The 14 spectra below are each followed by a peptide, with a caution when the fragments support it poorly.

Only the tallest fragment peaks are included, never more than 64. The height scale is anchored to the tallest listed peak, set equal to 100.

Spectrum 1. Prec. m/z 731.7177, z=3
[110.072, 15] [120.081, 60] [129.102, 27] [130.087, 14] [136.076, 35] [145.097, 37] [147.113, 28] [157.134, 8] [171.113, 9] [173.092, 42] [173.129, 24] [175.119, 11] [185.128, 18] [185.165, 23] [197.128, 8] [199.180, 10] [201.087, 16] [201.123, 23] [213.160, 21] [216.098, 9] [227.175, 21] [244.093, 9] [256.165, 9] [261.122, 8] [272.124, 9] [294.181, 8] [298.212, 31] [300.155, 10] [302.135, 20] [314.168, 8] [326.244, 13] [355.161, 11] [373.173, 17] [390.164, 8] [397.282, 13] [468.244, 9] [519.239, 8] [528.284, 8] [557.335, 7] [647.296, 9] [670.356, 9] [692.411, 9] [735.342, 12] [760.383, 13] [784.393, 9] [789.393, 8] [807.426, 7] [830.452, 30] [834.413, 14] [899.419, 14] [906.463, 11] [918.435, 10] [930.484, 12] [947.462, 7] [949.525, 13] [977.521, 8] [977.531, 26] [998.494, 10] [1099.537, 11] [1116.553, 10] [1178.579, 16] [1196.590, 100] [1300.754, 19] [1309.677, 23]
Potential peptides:
  RFPTLTNFVDAGLLQENEK with an M+1 precursor, probability 0.99
Identified fragments: 120.081 imm(F) | 830.452 b7 | 147.113 y1 | 129.102 y1-18 | 373.173 y3-17 | 130.087 y1-17 | 760.383 y6 | 949.525 a8 | 930.484 y8 | 1116.553 y10 | 647.296 y5 | 244.093 internal-DAG | 519.239 y4 | 789.393 y14^2 | 977.521 b8

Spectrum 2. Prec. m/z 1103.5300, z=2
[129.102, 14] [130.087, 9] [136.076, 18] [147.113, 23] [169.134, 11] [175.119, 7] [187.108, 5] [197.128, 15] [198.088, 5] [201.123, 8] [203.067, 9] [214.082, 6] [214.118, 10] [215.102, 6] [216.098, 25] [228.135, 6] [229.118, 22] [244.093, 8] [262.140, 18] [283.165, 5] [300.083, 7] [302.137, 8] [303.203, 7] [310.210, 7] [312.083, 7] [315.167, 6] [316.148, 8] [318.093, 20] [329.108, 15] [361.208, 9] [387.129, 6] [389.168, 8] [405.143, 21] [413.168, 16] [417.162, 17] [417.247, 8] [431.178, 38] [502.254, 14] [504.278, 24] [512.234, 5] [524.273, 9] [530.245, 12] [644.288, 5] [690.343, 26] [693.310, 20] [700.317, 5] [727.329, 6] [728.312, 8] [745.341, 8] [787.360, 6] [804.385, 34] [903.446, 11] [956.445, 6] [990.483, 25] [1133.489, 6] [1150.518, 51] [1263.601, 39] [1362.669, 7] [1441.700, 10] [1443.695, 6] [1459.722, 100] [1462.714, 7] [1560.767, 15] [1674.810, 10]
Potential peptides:
  LDSDVNTPVIC[Carbamidomethyl]SVNGESNGVK with an M+2 precursor, probability 0.99
Identified fragments: 1459.722 y14 | 1150.518 y11 | 1263.601 y12 | 431.178 b4 | 804.385 y8 | 690.343 y7 | 990.483 y10 | 216.098 internal-NT | 504.278 y5 | 147.113 y1 | 229.118 b2 | 318.093 internal-DSD | 417.162 internal-DSDV | 413.168 b4-18 | 197.128 internal-PV | 1560.767 y15 | 502.254 a5 | 129.102 y1-18 | 530.245 b5 | 169.134 internal-PV-28 | 903.446 y9 | 1441.700 y14-18 | 1674.810 y16 | 214.118 internal-VN | 203.067 internal-DS | 130.087 y1-17 | 316.148 b3 | 302.137 internal-SDV | 728.312 b7-17 | 201.123 a2 | 745.341 b7 | 417.247 y4 | 1362.669 y13 | 300.083 internal-DSD-18 | 310.210 internal-PVI | 303.203 y3 | 727.329 b7-18 | 1133.489 y11-17 | 787.360 y8-17 | 315.167 internal-VNT | 215.102 internal-DV | 644.288 b6 | 187.108 internal-SV | 198.088 internal-NT-18 | 512.234 b5-18

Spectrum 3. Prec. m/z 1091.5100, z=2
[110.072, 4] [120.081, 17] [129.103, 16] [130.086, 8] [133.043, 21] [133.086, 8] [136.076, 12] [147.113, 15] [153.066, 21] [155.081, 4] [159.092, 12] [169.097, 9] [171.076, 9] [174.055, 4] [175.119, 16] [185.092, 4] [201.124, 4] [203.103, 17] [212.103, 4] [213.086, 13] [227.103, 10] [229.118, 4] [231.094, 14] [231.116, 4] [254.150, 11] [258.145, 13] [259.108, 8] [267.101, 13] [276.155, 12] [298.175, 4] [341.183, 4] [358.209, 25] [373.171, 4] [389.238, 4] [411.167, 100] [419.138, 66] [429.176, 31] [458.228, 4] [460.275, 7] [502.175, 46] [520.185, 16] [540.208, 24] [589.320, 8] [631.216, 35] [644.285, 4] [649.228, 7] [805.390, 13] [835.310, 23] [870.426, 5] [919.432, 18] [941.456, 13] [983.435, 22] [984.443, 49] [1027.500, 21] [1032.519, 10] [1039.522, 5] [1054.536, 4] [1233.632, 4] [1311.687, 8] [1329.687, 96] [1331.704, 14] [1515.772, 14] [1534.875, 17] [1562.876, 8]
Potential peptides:
  QFC[Carbamidomethyl]TEWPSLLNSEEAIEK with an M+1 precursor, probability 0.70
  Q[Deamidated]FC[Carbamidomethyl]TEWPSLLNSEEAIEK, probability 0.30
Identified fragments for the first candidate: 1329.687 y12 | 419.138 b3-17 | 835.310 b6-17 | 133.043 imm(C(cam)) | 919.432 y8 | 120.081 imm(F) | 520.185 b4-17 | 129.103 y1-18 | 147.113 y1 | 1515.772 y13 | 258.145 y2-18 | 805.390 y7 | 276.155 y2 | 159.092 imm(W) | 1032.519 y9 | 130.086 y1-17 | 1311.687 y12-18 | 259.108 b2-17 | 589.320 y5 | 649.228 b5-17 | 460.275 y4 | 389.238 y3 | 298.175 internal-PSL

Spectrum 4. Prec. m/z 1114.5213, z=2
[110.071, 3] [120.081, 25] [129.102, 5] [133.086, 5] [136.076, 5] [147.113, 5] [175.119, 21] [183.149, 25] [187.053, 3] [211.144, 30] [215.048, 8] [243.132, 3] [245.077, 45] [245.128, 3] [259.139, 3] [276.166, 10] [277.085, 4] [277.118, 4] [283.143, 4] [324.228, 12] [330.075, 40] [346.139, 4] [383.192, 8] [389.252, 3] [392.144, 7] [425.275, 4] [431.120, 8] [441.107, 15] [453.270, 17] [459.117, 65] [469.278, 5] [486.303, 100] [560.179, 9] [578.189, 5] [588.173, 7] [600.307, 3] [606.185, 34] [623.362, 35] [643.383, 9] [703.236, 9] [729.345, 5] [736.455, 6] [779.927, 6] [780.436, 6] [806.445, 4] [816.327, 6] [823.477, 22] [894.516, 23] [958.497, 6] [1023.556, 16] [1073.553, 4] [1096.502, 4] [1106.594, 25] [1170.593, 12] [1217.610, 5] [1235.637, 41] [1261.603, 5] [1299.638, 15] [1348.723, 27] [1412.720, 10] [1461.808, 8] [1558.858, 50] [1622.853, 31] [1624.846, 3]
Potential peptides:
  C[Pyro-carbamidomethyl]ADEFPLLEM[Oxidation]EASLHPITR, probability 0.75
Identified fragments: 486.303 y4 | 459.117 b4 | 1558.858 y14-64 | 245.077 internal-DE | 1235.637 y11-64 | 330.075 b3 | 623.362 y5 | 606.185 b5 | 1622.853 y14 | 211.144 internal-PL | 1348.723 y12-64 | 1106.594 y10-64 | 183.149 internal-PL-28 | 120.081 imm(F) | 894.516 y8 | 823.477 y7 | 175.119 y1 | 453.270 internal-PLLE | 1023.556 y9 | 441.107 b4-18 | 1299.638 y11 | 324.228 internal-PLL | 1170.593 y10 | 276.166 y2 | 1412.720 y12 | 703.236 b6 | 431.120 a4 | 1461.808 y13-64 | 215.048 b2 | 588.173 b5-18 | 392.144 internal-DEF | 816.327 b7 | 578.189 a5 | 469.278 y4-17 | 729.345 internal-PLLEM[Oxidation]E | 806.445 y7-17 | 277.118 internal-EF | 277.085 internal-EM[Oxidation] | 389.252 y3 | 110.071 imm(H) | 600.307 internal-PLLEM[Oxidation] | 187.053 a2 | 245.128 internal-FP | 259.139 y2-17 | 243.132 internal-LE

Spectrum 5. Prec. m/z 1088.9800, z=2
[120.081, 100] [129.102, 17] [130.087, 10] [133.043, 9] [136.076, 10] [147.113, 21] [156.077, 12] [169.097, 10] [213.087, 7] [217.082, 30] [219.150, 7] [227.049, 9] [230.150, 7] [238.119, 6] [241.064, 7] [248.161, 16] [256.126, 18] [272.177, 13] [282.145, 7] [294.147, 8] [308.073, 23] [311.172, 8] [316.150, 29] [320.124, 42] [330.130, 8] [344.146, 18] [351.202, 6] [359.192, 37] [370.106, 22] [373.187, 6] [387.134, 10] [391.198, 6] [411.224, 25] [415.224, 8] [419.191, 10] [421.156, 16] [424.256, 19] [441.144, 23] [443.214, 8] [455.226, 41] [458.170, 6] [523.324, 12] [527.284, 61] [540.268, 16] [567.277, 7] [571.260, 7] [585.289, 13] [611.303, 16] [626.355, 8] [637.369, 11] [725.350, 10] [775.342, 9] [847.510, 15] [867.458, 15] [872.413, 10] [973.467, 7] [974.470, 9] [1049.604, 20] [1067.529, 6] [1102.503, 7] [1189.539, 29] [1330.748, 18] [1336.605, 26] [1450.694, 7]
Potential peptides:
  GDFVC[Carbamidomethyl]M[Oxidation]LFSETFNAEYTK with an M+2 precursor, probability 0.99
Identified fragments: 120.081 imm(F) | 320.124 b3 | 1189.539 y10 | 1336.605 y11 | 411.224 y3 | 147.113 y1 | 129.102 y1-18 | 248.161 y2 | 540.268 y4 | 611.303 y5 | 421.156 internal-C[Carbamidomethyl]M[Oxidation]L | 130.087 y1-17 | 725.350 y6 | 872.413 y7 | 136.076 imm(Y) | 419.191 b4 | 133.043 imm(C(cam)) | 775.342 b7-64 | 974.470 y8 iso1 | 230.150 y2-18 | 973.467 y8 | 1102.503 y9 | 391.198 a4

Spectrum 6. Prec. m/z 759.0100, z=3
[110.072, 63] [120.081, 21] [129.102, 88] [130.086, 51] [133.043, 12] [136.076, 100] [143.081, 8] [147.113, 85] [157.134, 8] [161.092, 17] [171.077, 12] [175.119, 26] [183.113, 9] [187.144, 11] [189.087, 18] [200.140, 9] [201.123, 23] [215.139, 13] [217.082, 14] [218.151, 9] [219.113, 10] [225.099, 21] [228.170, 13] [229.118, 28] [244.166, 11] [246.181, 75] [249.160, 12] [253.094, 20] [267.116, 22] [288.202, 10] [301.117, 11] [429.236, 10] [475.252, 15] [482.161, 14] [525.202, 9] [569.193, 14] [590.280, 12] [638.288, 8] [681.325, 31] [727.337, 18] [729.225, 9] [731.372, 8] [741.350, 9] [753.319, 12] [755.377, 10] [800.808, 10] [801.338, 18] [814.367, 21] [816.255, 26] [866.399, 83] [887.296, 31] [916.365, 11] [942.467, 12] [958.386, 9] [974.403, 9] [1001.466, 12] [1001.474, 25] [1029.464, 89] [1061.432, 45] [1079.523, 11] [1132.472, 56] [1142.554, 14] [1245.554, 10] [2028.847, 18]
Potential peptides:
  LDISHDGQYIASC[Carbamidomethyl]SHDNDVK with an M+1 precursor, probability 0.99
Identified fragments: 136.076 imm(Y) | 1029.464 b9 | 129.102 y1-18 | 147.113 y1 | 866.399 b8 | 246.181 y2 | 110.072 imm(H) | 1132.472 y10 | 130.086 y1-17 | 1061.432 y9 | 681.325 b6 | 229.118 b2 | 201.123 a2 | 225.099 internal-SH | 814.367 y7 | 253.094 internal-HD | 727.337 y6 | 2028.847 b18 | 475.252 y4 | 482.161 internal-HDND | 1142.554 b10 | 228.170 y2-18 | 590.280 y5 | 133.043 imm(C(cam)) | 1001.466 a9 | 301.117 internal-DGQ | 429.236 b4 | 1245.554 y11 | 974.403 y8 | 958.386 y17-17^2

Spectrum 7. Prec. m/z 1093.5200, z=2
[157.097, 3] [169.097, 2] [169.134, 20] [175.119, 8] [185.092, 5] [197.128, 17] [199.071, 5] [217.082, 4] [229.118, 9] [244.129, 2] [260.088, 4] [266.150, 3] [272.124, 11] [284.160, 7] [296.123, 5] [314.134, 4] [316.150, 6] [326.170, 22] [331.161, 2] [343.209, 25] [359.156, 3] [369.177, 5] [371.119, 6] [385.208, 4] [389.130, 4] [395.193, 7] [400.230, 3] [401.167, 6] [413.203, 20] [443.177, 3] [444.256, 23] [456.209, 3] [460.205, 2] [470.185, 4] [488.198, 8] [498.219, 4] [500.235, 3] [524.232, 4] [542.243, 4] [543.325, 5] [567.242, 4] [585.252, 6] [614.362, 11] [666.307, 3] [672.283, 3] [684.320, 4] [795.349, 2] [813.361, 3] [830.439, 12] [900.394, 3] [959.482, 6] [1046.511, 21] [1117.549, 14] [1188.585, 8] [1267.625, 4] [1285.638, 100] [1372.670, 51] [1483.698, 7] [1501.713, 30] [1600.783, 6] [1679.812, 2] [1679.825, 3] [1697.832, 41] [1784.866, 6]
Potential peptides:
  GDVESPVESPAASESEAVTPAR with an M+1 precursor, probability 0.99
Identified fragments: 1285.638 y13 | 1372.670 y14 | 1697.832 y17 | 1501.713 y15 | 343.209 y3 | 444.256 y4 | 326.170 internal-PVE | 1046.511 y10 | 169.134 internal-PV-28 | 413.203 internal-VESP | 197.128 internal-PV | 1117.549 y11 | 830.439 y8 | 272.124 b3 | 614.362 y6 | 229.118 internal-VE | 1188.585 y12 | 488.198 b5 | 175.119 y1 | 284.160 internal-SPV | 1483.698 y15-18 | 1784.866 y18 | 585.252 b6 | 1600.783 y16 | 316.150 internal-VES | 959.482 y9 | 401.167 b4 | 543.325 y5 | 199.071 internal-ES-18 | 185.092 internal-SP | 296.123 internal-ESP-18 | 470.185 b5-18 | 314.134 internal-ESP | 684.320 b7 | 567.242 b6-18 | 1267.625 y13-18 | 217.082 internal-ES | 813.361 b8 | 266.150 internal-SPV-18 | 456.209 internal-PAASE | 1679.825 y17-18 | 157.097 internal-SP-28 | 666.307 b7-18 | 359.156 internal-AASE | 900.394 b9 | 460.205 a5 | 244.129 a3 | 795.349 b8-18 | 169.097 internal-PA

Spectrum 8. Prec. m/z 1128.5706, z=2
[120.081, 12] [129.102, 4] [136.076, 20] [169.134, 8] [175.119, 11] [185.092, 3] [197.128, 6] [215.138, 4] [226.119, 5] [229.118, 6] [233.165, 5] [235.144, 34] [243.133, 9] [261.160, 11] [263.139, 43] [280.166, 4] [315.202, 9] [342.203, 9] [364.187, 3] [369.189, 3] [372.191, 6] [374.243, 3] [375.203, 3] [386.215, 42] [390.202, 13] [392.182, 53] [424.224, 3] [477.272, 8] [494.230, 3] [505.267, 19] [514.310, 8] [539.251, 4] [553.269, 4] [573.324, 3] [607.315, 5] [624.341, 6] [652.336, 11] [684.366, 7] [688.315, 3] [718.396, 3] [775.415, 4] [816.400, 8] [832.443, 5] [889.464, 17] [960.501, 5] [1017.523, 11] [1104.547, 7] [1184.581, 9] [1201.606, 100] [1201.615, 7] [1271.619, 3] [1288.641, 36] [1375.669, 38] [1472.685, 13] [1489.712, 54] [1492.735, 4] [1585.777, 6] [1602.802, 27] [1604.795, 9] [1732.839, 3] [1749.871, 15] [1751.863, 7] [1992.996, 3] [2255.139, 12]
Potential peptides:
  YVELFLNSSPSGAGGGGFKPNR with an M+2 precursor, probability 0.99
Identified fragments: 1201.606 y13 | 1489.712 y16 | 392.182 b3 | 263.139 b2 | 386.215 y3 | 1375.669 y15 | 1288.641 y14 | 235.144 a2 | 1602.802 y17 | 136.076 imm(Y) | 505.267 b4 | 889.464 y9 | 1749.871 y18 | 1472.685 y16-17 | 390.202 internal-ELF | 120.081 imm(F) | 261.160 internal-LF | 175.119 y1 | 652.336 b5 | 1017.523 y11 | 342.203 internal-VEL | 243.133 internal-EL | 1184.581 y13-17 | 477.272 a4 | 514.310 y4 | 1104.547 y12 | 1585.777 y17-17 | 229.118 internal-VE | 372.191 internal-ELF-18 | 624.341 a5 | 960.501 y10 | 832.443 y8 | 233.165 internal-LF-28 | 775.415 y7 | 215.138 internal-EL-28 | 364.187 a3 | 1732.839 y18-17 | 1271.619 y14-17 | 718.396 y6 | 185.092 internal-SP | 369.189 y3-17 | 374.243 internal-LFL | 375.203 internal-FLN

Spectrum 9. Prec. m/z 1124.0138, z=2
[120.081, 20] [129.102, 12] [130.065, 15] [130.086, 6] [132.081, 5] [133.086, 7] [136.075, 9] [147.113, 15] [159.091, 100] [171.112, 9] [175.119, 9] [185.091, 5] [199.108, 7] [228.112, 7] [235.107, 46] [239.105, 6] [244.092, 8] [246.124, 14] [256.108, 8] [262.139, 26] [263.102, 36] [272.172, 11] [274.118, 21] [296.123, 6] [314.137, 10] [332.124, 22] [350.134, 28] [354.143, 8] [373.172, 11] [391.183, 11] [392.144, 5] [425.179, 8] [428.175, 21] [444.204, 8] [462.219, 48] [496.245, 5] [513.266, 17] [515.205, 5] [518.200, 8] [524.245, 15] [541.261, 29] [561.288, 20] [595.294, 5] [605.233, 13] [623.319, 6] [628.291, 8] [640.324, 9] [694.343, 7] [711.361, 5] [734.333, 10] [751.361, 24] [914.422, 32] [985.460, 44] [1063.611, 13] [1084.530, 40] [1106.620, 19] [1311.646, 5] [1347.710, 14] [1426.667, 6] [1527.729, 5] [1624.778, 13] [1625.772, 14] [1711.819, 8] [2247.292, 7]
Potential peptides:
  DFSWSPTDNIVAYW[Trp->Kynurenin]VAEDK, probability 0.90
Identified fragments: 159.091 imm(W) | 462.219 y4 | 235.107 a2 | 985.460 y8 | 1084.530 y9 | 263.102 b2 | 914.422 y7 | 541.261 internal-PTDNI | 350.134 b3 | 262.139 y2 | 751.361 y6 | 332.124 b3-18 | 274.118 internal-SW | 428.175 internal-PTDN | 120.081 imm(F) | 561.288 y5 | 147.113 y1 | 1625.772 y14 iso1 | 246.124 internal-SW-28 | 1624.778 y14 | 605.233 b5-18 | 129.102 y1-18 | 373.172 y3-18 | 391.183 y3 | 734.333 y6-17 | 314.137 internal-PTD | 136.075 imm(Y) | 171.112 internal-VA | 425.179 internal-AYW[Trp->Kynurenin] | 518.200 b4-18 | 256.108 internal-SW-18 | 354.143 internal-YW[Trp->Kynurenin] | 1711.819 y15 | 444.204 y4-18 | 199.108 internal-PT | 130.086 y1-17 | 296.123 internal-PTD-18 | 1527.729 y13 | 185.091 internal-SP | 1311.646 y11

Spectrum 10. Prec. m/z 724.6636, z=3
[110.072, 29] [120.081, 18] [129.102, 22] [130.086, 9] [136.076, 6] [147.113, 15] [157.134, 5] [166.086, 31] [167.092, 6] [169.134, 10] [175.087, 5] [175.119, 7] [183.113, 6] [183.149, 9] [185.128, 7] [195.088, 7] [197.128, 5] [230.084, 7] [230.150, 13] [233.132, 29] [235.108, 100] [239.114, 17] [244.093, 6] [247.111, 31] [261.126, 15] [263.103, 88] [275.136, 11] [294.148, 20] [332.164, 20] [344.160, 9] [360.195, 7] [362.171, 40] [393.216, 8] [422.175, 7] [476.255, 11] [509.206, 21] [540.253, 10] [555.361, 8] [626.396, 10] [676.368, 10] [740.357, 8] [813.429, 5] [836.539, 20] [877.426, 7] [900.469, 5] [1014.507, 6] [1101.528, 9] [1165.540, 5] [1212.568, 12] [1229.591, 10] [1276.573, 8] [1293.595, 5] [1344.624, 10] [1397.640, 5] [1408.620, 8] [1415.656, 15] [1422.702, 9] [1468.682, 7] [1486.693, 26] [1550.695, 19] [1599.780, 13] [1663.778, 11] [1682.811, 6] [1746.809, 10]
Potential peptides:
  DFVM[Oxidation]IAADQSNSHSIM[Dioxidation]VMK, probability 0.75
  DFVM[Oxidation]IAADQSNSHSIMVM[Dioxidation]K, probability 0.10
Identified fragments for the first candidate: 235.108 a2 | 263.103 b2 | 362.171 b3 | 247.111 internal-VM[Oxidation] | 110.072 imm(H) | 129.102 y1-18 | 509.206 b4 | 332.164 internal-M[Oxidation]IA | 1550.695 y14 | 120.081 imm(F) | 147.113 y1 | 261.126 y2-17 | 1663.778 y15 | 1746.809 y16-64 | 540.253 y4 | 130.086 y1-17 | 344.160 b3-18 | 1408.620 y12 | 1276.573 y11-17 | 185.128 internal-IA | 360.195 y3-17 | 877.426 y7 | 244.093 internal-DQ | 1165.540 y10 | 1293.595 y11 | 157.134 internal-IA-28

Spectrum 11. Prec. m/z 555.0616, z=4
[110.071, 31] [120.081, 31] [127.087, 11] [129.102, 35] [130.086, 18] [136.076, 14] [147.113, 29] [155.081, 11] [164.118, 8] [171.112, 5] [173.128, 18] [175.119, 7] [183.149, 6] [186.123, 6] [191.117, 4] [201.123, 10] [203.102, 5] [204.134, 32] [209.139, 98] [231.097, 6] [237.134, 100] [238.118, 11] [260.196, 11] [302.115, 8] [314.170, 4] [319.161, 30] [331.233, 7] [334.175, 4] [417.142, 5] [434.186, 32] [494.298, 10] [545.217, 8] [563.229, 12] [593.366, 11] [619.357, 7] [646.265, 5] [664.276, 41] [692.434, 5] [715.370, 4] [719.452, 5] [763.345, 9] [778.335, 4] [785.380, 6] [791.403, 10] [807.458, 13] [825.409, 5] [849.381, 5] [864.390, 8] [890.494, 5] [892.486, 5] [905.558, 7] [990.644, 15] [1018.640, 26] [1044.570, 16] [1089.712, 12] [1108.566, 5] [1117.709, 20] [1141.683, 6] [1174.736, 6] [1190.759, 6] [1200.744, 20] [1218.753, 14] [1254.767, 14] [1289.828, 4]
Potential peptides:
  HVPTLAVLRPGIVTVTEN[Deamidated]DGK, probability 0.99
Identified fragments: 237.134 b2 | 209.139 a2 | 664.276 y6 | 129.102 y1-18 | 434.186 y4 | 204.134 y2 | 110.071 imm(H) | 319.161 y3 | 147.113 y1 | 130.086 y1-17 | 173.128 internal-VT-28 | 1254.767 b12 | 563.229 y5 | 155.081 internal-PG | 127.087 internal-PG-28 | 201.123 internal-VT | 763.345 y7 | 545.217 y5-18 | 864.390 y8 | 619.357 b6 | 1141.683 b11 | 231.097 internal-TE | 186.123 y2-18 | 171.112 internal-AV | 646.265 y6-18 | 203.102 internal-TE-28

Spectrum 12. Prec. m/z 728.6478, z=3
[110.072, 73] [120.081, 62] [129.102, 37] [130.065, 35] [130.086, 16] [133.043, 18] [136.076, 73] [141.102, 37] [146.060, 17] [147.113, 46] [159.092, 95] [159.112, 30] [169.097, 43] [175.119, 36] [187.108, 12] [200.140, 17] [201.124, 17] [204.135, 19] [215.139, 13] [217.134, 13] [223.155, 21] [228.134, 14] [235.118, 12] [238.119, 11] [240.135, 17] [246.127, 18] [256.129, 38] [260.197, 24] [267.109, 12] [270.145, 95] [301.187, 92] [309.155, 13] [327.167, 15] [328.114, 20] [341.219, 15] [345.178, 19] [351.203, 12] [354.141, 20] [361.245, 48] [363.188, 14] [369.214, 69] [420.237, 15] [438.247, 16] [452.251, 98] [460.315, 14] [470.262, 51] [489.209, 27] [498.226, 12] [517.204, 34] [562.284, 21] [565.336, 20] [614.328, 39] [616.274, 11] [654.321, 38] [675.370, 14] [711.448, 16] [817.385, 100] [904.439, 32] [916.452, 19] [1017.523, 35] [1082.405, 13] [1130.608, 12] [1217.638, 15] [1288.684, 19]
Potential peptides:
  FPDDSW[Trp->Kynurenin]ESNWVYSEHPGK, probability 0.20
  FPDDSWESNW[Trp->Kynurenin]VYSEHPGK, probability 0.15
Identified fragments for the first candidate: 817.385 y7 | 159.092 imm(W) | 301.187 y3 | 110.072 imm(H) | 136.076 imm(Y) | 120.081 imm(F) | 147.113 y1 | 654.321 y6 | 129.102 y1-18 | 517.204 internal-ESNW | 354.141 internal-SEH | 328.114 internal-PDD | 204.135 y2 | 916.452 y8 | 130.086 y1-17 | 438.247 y4 | 420.237 y4-18 | 1082.405 b9 | 217.134 a2 | 187.108 y2-17

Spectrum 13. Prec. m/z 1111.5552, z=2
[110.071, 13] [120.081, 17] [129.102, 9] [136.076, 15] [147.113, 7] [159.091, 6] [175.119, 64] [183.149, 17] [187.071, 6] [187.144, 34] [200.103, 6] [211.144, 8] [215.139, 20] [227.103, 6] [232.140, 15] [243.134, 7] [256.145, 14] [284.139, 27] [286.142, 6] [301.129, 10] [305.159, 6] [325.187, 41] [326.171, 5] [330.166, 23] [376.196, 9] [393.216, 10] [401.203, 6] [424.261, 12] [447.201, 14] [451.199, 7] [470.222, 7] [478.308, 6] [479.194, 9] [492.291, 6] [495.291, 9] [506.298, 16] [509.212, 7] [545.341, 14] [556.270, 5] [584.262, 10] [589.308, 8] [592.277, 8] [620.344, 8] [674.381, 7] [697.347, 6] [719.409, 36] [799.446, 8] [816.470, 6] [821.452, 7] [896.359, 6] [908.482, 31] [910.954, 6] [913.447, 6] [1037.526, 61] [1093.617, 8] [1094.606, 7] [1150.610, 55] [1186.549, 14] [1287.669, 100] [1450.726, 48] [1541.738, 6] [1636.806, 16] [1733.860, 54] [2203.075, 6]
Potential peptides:
  TIDASPWYHIESFETLVGR with an M+1 precursor, probability 0.99
Identified fragments: 1287.669 y11 | 175.119 y1 | 1037.526 y9 | 1150.610 y10 | 1733.860 y14 | 1450.726 y12 | 187.144 a2 | 908.482 y8 | 284.139 internal-PW | 330.166 b3 | 215.139 b2 | 120.081 imm(F) | 1636.806 y13 | 232.140 y2 | 136.076 imm(Y) | 545.341 y5 | 447.201 internal-PWY | 256.145 internal-PW-28 | 110.071 imm(H) | 301.129 internal-YH | 584.262 internal-PWYH | 821.452 y7 | 243.134 internal-IE | 470.222 b5-18 | 674.381 y6 | 401.203 b4 | 159.091 imm(W) | 910.954 y15^2 | 697.347 internal-PWYHI | 187.071 internal-DA

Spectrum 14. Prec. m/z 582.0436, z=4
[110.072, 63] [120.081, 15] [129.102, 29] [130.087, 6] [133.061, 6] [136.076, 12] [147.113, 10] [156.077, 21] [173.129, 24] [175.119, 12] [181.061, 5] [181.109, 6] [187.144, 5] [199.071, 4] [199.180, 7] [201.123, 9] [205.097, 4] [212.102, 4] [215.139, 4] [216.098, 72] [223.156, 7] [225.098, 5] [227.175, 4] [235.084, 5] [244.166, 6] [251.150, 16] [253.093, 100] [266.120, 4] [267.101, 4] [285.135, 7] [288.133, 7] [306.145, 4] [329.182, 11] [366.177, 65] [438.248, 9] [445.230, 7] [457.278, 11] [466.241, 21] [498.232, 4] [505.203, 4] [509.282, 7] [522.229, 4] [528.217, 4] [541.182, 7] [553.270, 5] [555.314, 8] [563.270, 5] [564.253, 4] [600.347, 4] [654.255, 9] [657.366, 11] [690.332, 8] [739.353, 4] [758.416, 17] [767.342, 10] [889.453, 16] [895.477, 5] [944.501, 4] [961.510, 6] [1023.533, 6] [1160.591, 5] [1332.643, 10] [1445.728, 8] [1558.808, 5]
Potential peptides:
  DC[Carbamidomethyl]QHLILIGDHQQLRPSASH, probability 0.99
Identified fragments: 110.072 imm(H) | 156.077 y1 | 767.342 b6 | 1332.643 y12 | 1445.728 y13 | 541.182 b4 | 1023.533 y9 | 961.510 y17^2 | 1160.591 y10 | 225.098 y2-18 | 1558.808 y14 | 895.477 y8 | 498.232 y5 | 739.353 a6

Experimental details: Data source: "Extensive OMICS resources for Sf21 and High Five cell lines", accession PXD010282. The study's record names Spodoptera frugiperda and Trichoplusia ni. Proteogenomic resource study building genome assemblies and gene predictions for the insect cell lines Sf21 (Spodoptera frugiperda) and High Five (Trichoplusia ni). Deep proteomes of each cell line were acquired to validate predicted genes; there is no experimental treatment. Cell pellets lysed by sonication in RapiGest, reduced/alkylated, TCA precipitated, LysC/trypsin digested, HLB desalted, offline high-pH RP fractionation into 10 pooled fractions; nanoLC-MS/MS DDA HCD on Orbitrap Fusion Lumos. Protease: trypsin. Charge deconvolution was applied to those fragments whose charge was readable.